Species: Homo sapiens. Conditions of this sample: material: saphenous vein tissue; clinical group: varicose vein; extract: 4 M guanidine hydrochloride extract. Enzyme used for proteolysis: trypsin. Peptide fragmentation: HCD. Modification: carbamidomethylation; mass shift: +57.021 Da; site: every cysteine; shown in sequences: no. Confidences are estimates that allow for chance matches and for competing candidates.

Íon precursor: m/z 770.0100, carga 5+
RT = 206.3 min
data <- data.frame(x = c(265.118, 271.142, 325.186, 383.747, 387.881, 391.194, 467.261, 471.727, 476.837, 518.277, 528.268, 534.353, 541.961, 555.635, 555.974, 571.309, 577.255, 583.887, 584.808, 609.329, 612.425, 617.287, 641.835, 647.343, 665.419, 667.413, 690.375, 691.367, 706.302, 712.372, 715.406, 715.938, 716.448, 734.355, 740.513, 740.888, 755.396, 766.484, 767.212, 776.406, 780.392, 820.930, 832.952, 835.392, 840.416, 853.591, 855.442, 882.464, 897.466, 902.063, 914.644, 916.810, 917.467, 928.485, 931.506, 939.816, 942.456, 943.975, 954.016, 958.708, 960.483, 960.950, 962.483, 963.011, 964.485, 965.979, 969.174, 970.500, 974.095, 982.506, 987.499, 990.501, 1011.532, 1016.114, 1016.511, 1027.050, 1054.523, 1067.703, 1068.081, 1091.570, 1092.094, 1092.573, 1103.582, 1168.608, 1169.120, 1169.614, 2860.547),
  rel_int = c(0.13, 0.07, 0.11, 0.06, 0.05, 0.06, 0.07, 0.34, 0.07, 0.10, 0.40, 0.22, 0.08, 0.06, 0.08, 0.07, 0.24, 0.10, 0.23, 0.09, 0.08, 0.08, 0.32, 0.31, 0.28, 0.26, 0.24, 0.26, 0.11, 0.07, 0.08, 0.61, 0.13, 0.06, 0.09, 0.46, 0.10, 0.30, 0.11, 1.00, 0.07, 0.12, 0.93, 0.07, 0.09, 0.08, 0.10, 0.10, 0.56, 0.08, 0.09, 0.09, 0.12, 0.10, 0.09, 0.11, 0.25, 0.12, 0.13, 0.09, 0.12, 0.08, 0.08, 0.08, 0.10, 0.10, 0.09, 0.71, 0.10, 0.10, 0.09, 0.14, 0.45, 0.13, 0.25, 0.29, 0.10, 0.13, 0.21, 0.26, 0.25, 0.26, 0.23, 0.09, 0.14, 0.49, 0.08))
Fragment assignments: 391.194 y3, 577.255 y5, 706.302 y6, 690.375 y11++, 740.888 y12++, 776.406 y13++, 832.952 y14++, 555.635 y14+++, 897.466 y15++, 954.016 y16++, 1011.532 y17++, 1068.081 y18++, 712.372 y18+++, 1103.582 y19++, 1169.120 y20++, 942.456 b7, 471.727 b7++, 528.268 b8++, 1168.608 b9, 584.808 b9++, 641.835 b10++, 691.367 b11++, 820.930 b13++, 571.309 b14+++, 970.500 b16++, 647.343 b16+++, 1027.050 b17++, 1091.570 b18++, 518.277 b4-H2O, 265.118 internal TY, 555.974 y14+++ M+1
Call: HLREYQDLLNVKMALDIEIATYRKLLEGEESR
Probability: 99%
PTMs: none
Formula: C169H277N47O53S
Calculated monoisotopic mass: 3845.0146 Da
Intensity explained: 55%
Protein match: Vimentin (VIM, P08670)
Protein positions: 379-410
Order not shown by the fragments: H1-D7, Y22-L26, G28-E29, E30-R32